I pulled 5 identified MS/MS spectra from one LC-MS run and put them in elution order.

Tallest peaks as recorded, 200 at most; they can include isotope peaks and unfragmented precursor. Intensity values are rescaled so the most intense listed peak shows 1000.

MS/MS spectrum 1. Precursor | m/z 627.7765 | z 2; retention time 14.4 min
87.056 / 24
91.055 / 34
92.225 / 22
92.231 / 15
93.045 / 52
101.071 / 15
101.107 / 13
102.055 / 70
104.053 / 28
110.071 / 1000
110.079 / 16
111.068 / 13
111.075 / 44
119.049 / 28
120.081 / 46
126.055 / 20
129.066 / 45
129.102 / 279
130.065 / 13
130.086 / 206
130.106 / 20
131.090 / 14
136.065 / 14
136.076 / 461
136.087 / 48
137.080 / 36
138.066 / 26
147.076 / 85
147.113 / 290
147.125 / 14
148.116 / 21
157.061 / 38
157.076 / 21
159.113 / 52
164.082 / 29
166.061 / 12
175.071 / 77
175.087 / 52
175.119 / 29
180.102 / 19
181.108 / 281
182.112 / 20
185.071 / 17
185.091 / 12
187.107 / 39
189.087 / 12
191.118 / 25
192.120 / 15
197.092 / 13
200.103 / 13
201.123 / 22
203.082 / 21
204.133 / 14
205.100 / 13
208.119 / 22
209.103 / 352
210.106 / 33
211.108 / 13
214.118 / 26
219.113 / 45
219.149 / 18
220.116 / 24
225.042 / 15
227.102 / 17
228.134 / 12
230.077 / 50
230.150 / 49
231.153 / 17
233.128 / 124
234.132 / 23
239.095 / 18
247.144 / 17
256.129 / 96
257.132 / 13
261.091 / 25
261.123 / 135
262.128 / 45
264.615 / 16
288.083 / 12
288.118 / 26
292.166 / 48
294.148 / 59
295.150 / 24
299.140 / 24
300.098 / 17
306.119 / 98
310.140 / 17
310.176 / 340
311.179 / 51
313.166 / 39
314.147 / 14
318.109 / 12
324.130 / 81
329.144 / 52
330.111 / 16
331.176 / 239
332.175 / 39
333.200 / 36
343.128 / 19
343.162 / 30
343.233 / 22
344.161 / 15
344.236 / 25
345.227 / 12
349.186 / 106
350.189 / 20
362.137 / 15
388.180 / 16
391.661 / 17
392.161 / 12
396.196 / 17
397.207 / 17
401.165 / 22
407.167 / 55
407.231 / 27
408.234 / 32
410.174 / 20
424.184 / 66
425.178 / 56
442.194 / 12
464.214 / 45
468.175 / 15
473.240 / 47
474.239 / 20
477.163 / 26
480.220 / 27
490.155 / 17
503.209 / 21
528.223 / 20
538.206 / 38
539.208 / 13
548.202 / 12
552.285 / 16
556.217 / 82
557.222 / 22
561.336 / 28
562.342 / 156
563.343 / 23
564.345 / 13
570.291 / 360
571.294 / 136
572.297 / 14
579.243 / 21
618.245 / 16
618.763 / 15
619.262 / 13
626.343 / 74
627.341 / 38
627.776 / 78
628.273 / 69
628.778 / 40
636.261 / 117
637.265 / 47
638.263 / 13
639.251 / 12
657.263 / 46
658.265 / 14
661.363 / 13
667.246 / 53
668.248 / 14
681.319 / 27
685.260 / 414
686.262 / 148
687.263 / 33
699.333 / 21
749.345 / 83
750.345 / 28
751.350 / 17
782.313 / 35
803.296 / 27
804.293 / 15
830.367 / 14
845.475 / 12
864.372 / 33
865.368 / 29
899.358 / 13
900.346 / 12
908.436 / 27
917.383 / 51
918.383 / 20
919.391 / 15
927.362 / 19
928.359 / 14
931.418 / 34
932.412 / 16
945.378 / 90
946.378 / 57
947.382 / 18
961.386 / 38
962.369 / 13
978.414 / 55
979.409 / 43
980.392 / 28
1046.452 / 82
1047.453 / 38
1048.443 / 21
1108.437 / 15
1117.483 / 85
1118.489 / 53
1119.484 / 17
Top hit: HADTMEPYYK
Assignment confidence: very high, 99%
Explained intensity: 64%
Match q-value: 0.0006
Assignments:
101.11: imm. K
102.06: imm. E
104.05: imm. M
110.07: imm. H
111.08: imm. H iso1
129.10: y1-H2O+
130.09: y1-NH3+
130.11: y1-H2O+ iso1
131.09: y1-NH3+ iso1
136.08: imm. Y
137.08: imm. Y iso1
147.11: y1+
148.12: y1+ iso1
181.11: a2+
182.11: a2+ iso1
209.10: b2+
210.11: b2+ iso1
227.10: int EP
233.13: int PY-CO
234.13: int PY-CO iso1
261.09: int ME
261.12: int PY
262.13: int PY iso1
288.12: int ADT
292.17: y2-H2O+
306.12: b3-H2O+
310.18: y2+
311.18: y2+ iso1
324.13: b3+
362.14: int TME
391.66: b7++
392.16: b7++ iso1
407.17: b4-H2O+
424.18: int PYY
425.18: b4+
473.24: y3+
474.24: y3+ iso1
477.16: int DTME
528.22: a5+
538.21: b5-H2O+
539.21: b5-H2O+ iso1
552.29: y4-H2O+
556.22: b5+
557.22: b5+ iso1
570.29: y4+
571.29: y4+ iso1
572.30: y4+ iso2
627.78: prec++
628.27: prec++ iso1
628.78: prec++ iso2
657.26: a6+
658.27: a6+ iso1
667.25: b6-H2O+
668.25: b6-H2O+ iso1
681.32: y5-H2O+
685.26: b6+
686.26: b6+ iso1
687.26: b6+ iso2
699.33: y5+
782.31: b7+
830.37: y6+
917.38: a8+
918.38: a8+ iso1
919.39: a8+ iso2
927.36: b8-H2O+
928.36: b8-H2O+ iso1
931.42: y7+
945.38: b8+
946.38: b8+ iso1
947.38: b8+ iso2
1046.45: y8+
1047.45: y8+ iso1
1108.44: b9+
1117.48: y9+
1118.49: y9+ iso1
1119.48: y9+ iso2

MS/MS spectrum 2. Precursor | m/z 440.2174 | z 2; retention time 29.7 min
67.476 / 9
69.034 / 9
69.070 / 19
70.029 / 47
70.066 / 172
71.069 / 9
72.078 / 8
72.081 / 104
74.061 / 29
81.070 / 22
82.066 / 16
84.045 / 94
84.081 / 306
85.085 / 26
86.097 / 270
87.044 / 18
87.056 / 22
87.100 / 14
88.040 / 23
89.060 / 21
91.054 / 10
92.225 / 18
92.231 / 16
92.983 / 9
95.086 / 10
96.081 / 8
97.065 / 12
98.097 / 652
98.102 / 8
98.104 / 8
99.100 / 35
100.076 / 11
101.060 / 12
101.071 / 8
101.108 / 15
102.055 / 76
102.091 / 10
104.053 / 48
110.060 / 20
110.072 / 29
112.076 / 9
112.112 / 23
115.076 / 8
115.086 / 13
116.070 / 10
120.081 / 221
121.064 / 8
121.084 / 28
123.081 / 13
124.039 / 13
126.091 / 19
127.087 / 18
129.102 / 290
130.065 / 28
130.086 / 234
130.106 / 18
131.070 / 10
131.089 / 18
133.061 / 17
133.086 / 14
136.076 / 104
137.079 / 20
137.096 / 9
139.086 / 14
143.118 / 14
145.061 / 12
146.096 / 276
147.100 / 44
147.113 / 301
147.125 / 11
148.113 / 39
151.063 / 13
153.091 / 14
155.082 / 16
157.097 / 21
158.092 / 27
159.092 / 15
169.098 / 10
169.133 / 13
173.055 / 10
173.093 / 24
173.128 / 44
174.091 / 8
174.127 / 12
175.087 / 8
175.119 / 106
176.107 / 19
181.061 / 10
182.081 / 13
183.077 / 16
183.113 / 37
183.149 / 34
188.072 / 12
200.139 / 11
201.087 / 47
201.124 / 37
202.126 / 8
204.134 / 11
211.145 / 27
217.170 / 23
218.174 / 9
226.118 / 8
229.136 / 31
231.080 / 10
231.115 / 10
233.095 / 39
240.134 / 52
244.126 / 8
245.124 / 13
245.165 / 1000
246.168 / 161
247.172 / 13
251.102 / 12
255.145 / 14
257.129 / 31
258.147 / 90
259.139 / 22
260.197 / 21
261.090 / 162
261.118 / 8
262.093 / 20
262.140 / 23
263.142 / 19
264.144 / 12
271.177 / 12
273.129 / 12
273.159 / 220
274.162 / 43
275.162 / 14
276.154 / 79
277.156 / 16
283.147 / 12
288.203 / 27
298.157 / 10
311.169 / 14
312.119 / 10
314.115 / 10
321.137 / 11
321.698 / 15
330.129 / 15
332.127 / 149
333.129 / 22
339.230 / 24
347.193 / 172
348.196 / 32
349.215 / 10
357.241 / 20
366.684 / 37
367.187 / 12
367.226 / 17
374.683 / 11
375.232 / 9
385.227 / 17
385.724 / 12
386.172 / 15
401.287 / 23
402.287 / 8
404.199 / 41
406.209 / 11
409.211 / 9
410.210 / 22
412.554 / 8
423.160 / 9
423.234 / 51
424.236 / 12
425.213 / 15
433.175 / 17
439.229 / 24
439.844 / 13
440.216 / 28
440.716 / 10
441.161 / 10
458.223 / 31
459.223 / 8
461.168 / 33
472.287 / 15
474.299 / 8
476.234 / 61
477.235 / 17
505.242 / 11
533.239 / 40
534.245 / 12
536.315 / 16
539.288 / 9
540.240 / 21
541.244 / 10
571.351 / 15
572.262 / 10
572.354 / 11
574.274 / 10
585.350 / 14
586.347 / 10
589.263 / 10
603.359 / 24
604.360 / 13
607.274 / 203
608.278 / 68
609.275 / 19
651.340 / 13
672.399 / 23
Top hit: [+26.0157]-FVMEAEK
Assignment confidence: high, 85%
Explained intensity: 58%
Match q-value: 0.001
Assignments:
72.08: imm. V
84.05: imm. E-H2O
84.08: imm. K-NH3
85.09: imm. K-NH3 iso1
101.11: imm. K
102.06: imm. E
104.05: imm. M
120.08: imm. F
121.08: imm. F iso1
129.10: y1-H2O+
130.09: y1-NH3+
130.11: y1-H2O+ iso1
131.09: y1-NH3+ iso1
146.10: a1+
147.10: a1+ iso1
147.11: y1+
173.09: int EA-CO
174.09: b1+
183.08: int EA-H2O
201.09: int EA
231.12: int VM
233.10: int ME-CO
245.17: a2+
246.17: a2+ iso1
247.17: a2+ iso2
258.15: y2-H2O+
261.09: int ME
262.09: int ME iso1
273.16: b2+
274.16: b2+ iso1
276.15: y2+
277.16: y2+ iso1
312.12: int EAE-H2O
314.12: int MEA-H2O
330.13: int EAE
332.13: int MEA
333.13: int MEA iso1
347.19: y3+
348.20: y3+ iso1
404.20: b3+
440.22: prec++
440.72: prec++ iso1
458.22: y4-H2O+
459.22: y4-H2O+ iso1
461.17: int MEAE
476.23: y4+
477.24: y4+ iso1
533.24: b4+
534.25: b4+ iso1
589.26: y5-H2O+
607.27: y5+
608.28: y5+ iso1

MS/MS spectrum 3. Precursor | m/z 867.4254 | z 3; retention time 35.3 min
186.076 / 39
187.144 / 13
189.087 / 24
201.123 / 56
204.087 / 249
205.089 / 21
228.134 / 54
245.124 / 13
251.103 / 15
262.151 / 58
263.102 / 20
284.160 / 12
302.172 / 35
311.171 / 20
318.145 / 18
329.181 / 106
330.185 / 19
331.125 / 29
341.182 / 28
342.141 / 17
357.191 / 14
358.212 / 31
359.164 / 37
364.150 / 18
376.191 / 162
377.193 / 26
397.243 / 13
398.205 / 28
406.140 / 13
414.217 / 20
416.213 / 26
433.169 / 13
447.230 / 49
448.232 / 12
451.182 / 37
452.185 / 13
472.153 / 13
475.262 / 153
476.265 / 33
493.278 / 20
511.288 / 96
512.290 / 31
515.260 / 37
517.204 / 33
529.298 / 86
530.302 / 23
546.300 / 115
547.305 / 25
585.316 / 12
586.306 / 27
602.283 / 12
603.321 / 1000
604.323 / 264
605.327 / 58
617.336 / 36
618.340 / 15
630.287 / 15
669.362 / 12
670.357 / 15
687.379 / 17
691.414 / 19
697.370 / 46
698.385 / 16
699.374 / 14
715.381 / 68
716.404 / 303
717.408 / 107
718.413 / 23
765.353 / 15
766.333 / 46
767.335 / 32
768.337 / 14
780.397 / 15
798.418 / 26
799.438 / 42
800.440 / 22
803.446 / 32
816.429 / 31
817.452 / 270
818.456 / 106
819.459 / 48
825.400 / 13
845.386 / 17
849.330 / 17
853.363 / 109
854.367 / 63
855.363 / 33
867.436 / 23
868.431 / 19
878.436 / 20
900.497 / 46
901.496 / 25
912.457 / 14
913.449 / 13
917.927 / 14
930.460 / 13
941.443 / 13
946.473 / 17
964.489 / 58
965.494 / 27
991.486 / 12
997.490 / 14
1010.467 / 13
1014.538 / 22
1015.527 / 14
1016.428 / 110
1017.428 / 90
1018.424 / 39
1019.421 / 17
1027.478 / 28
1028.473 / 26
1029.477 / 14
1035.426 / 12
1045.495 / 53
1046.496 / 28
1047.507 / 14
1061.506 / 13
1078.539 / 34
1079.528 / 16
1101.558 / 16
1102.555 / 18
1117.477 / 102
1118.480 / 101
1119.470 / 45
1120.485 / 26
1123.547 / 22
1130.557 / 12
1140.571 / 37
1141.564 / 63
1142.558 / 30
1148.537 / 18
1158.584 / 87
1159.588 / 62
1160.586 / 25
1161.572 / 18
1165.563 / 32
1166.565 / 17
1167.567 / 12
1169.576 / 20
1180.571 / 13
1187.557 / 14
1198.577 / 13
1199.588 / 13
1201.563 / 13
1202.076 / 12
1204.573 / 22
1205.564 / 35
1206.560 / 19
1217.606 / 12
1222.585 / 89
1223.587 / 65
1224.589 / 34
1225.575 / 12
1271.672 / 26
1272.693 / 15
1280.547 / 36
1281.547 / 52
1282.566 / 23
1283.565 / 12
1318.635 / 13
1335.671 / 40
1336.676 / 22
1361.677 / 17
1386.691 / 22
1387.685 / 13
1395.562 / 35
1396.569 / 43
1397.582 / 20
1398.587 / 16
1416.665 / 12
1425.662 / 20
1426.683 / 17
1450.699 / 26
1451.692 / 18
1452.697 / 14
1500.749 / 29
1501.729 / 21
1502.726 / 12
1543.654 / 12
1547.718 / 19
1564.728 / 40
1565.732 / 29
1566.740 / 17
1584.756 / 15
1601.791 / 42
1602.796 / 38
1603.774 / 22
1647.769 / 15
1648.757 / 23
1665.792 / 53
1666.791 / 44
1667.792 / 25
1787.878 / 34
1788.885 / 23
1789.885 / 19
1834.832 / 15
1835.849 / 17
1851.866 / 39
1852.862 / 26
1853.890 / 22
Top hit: KC[+45.9877]SLTGKWTNDLGSNMTIGAVNSR via the M+1 peak
Assignment confidence: high, 90%
Assignments:
201.12: int SL
228.13: int GAV
245.12: y2-NH3+
262.15: y2+
284.16: int SLT-H2O
302.17: int SLT
331.13: int TND
359.16: y3-NH3+
376.19: y3+
377.19: y3+ iso1
475.26: y4+
476.27: y4+ iso1
517.20: int WTND
546.30: y5+
547.31: y5+ iso1
585.32: y6-H2O+
603.32: y6+
604.32: y6+ iso1
605.33: y6+ iso2
699.37: y7-NH3+
716.40: y7+
717.41: y7+ iso1
718.41: y7+ iso2
799.44: y8-H2O+
800.44: y8-H2O+ iso1
817.45: y8+
818.46: y8+ iso1
819.46: y8+ iso2
825.40: y16++
1027.48: b19++
1161.57: y22++

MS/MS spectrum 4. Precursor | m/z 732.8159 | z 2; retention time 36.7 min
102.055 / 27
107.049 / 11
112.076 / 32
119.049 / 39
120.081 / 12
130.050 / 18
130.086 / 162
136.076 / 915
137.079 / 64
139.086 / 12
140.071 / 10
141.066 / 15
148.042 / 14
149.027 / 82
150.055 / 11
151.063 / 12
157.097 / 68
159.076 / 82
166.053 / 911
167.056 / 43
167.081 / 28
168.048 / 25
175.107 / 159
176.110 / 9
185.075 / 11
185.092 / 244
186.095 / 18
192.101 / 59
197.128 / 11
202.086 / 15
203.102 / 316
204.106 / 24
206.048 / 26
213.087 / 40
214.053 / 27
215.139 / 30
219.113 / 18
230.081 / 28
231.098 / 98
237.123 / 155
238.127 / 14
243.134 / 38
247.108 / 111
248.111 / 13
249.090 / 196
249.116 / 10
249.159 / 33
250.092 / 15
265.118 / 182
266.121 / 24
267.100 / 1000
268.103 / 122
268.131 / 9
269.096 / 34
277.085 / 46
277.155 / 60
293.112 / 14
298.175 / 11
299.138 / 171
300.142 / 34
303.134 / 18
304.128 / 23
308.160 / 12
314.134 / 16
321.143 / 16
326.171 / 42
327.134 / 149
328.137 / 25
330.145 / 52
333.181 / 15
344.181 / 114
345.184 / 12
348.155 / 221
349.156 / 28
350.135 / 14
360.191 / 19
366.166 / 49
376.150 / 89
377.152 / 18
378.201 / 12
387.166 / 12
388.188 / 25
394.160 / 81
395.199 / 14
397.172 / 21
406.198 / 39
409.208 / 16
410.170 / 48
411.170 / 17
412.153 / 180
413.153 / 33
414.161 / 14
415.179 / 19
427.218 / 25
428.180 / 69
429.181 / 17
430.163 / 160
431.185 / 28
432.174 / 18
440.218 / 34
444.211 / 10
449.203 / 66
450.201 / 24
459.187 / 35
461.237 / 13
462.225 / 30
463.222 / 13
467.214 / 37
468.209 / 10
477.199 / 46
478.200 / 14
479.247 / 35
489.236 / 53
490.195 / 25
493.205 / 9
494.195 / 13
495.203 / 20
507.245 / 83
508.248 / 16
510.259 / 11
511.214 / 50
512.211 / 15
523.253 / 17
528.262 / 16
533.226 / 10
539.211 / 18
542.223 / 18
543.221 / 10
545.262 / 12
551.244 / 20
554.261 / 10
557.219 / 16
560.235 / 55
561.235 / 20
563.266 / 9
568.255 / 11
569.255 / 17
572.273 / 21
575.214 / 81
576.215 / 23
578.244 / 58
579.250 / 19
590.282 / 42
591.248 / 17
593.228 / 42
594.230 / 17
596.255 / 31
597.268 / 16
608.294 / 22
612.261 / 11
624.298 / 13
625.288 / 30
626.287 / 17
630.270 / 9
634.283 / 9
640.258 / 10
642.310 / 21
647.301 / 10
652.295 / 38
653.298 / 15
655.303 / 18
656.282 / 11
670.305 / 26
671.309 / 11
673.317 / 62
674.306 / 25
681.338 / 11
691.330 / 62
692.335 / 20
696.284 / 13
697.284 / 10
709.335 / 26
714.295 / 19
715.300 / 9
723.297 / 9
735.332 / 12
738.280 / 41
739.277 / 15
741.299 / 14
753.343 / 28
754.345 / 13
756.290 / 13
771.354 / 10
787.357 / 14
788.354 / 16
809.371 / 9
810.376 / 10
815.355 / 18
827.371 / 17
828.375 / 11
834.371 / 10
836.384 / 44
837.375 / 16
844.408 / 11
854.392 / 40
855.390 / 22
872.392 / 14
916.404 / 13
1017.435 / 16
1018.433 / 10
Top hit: TTYTELYYYTM[+15.9949]
Assignment confidence: very high, 99%
Explained intensity: 72%
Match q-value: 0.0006
Assignments:
102.06: imm. E
136.08: imm. Y
137.08: imm. Y iso1
148.04: y1-H2O+
166.05: y1+
167.06: y1+ iso1
175.11: a2+
176.11: a2+ iso1
185.09: b2-H2O+
186.10: b2-H2O+ iso1
203.10: b2+
204.11: b2+ iso1
213.09: int TE-H2O
215.14: int EL-CO
231.10: int TE
237.12: int TY-CO
238.13: int TY-CO iso1
243.13: int EL
247.11: int TY-H2O
248.11: int TY-H2O iso1
249.09: y2-H2O+
249.16: int LY-CO
250.09: y2-H2O+ iso1
265.12: int TY
266.12: int TY iso1
267.10: y2+
268.10: y2+ iso1
277.16: int LY
299.14: int YY-CO
300.14: int YY-CO iso1
326.17: int TEL-H2O
327.13: int YY
328.14: int YY iso1
344.18: int TEL
345.18: int TEL iso1
348.16: b3-H2O+
349.16: b3-H2O+ iso1
366.17: b3+
376.15: int YTE-H2O
377.15: int YTE-H2O iso1
388.19: int ELY-H2O
394.16: int YTE
406.20: int ELY
410.17: int YYT-H2O
411.17: int YYT-H2O iso1
412.15: y3-H2O+
413.15: y3-H2O+ iso1
428.18: int YYT
429.18: int YYT iso1
430.16: y3+
440.22: int LYY
449.20: b4-H2O+
467.21: b4+
490.20: int YYY
507.25: int YTEL
508.25: int YTEL iso1
575.21: y4-H2O+
576.22: y4-H2O+ iso1
578.24: b5-H2O+
579.25: b5-H2O+ iso1
591.25: int YYYT
593.23: y4+
594.23: y4+ iso1
596.26: b5+
691.33: b6-H2O+
692.34: b6-H2O+ iso1
709.34: b6+
738.28: y5-H2O+
739.28: y5-H2O+ iso1
756.29: y5+
854.39: b7-H2O+
855.39: b7-H2O+ iso1

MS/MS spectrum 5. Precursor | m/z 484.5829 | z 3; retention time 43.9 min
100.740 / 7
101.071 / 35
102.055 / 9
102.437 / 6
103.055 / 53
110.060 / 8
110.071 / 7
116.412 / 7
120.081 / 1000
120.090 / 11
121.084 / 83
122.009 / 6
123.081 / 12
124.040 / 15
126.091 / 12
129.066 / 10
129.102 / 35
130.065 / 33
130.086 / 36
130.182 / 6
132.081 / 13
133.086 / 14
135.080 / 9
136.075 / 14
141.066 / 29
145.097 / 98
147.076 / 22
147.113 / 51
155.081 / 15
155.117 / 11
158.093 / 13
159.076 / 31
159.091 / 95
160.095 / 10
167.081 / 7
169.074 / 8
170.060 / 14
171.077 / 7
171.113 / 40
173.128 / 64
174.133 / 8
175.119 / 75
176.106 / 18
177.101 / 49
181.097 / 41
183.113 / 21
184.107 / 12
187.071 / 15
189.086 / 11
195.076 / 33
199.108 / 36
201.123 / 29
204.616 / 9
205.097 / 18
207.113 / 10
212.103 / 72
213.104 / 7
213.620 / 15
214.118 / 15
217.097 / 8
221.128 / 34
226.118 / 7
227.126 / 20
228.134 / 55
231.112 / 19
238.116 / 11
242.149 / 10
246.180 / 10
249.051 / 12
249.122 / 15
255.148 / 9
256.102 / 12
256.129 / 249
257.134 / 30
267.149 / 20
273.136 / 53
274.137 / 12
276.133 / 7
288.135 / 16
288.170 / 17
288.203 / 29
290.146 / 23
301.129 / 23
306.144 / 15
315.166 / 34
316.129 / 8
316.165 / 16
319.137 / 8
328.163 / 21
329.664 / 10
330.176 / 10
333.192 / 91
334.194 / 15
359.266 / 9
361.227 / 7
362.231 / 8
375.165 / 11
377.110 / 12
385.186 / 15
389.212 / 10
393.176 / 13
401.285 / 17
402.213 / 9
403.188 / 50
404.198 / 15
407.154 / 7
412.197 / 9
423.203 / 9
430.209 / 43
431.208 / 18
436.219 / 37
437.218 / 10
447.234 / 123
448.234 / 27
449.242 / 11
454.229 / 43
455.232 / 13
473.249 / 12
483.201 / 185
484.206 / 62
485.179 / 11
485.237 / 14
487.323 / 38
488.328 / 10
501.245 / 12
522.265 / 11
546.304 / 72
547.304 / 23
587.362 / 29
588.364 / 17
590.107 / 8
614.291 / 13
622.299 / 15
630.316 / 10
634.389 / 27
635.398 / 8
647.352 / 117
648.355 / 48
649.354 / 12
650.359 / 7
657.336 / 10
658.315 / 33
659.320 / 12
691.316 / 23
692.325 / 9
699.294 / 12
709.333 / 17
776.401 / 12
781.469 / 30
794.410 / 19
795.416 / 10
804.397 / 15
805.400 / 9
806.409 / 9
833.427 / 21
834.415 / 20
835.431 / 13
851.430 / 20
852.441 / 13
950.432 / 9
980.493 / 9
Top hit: [+26.0157]-TQPTFGFTVNWK
Assignment confidence: high, 90%
Explained intensity: 63%
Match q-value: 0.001
Assignments:
101.07: imm. Q
120.08: imm. F
121.08: imm. F iso1
129.10: y1-H2O+
130.09: y1-NH3+
147.11: y1+
159.09: imm. W
160.10: imm. W iso1
171.11: int PT-CO
173.13: int TV-CO
174.13: int TV-CO iso1
177.10: int FG-CO
181.10: int PT-H2O
183.11: int TV-H2O
199.11: int PT
201.12: int TV
205.10: int FG
214.12: int VN
221.13: int TF-CO
226.12: int QP
228.13: a2+
231.11: int TF-H2O
238.12: b2-H2O+
249.12: int TF
256.13: b2+
257.13: b2+ iso1
273.14: int NW-CO
274.14: int NW-CO iso1
288.14: int TFG-H2O
301.13: int NW
306.14: int TFG
315.17: int TVN
316.17: y2-NH3+
333.19: y2+
334.19: y2+ iso1
430.21: y3-NH3+
431.21: y3-NH3+ iso1
436.22: b4-H2O+
447.23: y3+
448.23: y3+ iso1
454.23: b4+
455.23: b4+ iso1
501.25: int TVNW
546.30: y4+
547.30: y4+ iso1
630.32: y5-NH3+
647.35: y5+
648.36: y5+ iso1
649.35: y5+ iso2
650.36: y5+ iso3
658.32: b6+
659.32: b6+ iso1
776.40: y6-H2O+
794.41: y6+
795.42: y6+ iso1
833.43: y7-H2O+
834.42: y7-NH3+
851.43: y7+
852.44: y7+ iso1
980.49: y8-H2O+

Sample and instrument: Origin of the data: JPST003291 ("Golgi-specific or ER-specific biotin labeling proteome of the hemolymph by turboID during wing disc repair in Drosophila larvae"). Sample origin: Drosophila melanogaster. The study asks which fat body-derived humoral proteins, secreted through the Golgi, support wing imaginal disc repair in Drosophila larvae. Golgi-targeted (Mgat2-V5-TurboID), ER-targeted (BirA*G3-ER) or cytosolic (V5-TurboID) biotin ligases were expressed in the fat body. Biotinylated hemolymph proteins were profiled at 0 h and 6 h after genetic wing disc ablation, or without ablation, in three biological replicates. Protease for the digest: trypsin. Measured on Q Exactive (HCD).